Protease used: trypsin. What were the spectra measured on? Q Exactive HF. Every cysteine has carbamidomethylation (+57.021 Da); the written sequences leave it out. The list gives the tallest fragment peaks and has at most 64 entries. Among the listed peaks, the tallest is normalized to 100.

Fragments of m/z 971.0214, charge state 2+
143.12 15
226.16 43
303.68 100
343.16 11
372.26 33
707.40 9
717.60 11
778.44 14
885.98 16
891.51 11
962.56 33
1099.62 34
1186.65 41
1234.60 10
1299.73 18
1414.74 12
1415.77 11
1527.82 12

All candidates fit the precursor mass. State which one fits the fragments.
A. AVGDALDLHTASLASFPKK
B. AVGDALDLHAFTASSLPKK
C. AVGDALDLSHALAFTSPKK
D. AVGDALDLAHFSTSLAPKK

C fits best. How many b and y ions match? 6 for A, 6 for B, 10 for C and 6 for D.

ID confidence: 99%
Fragment assignments: 226.16 (int PK), 1186.65 (y11), 1099.62 (y10), 962.56 (y9), 372.26 (y3), 1299.73 (y12), 885.98 (y17++), 143.12 (a2), 778.44 (y7), 1527.82 (y14), 1414.74 (y13), 343.16 (b4), 891.51 (y8), 707.40 (y6)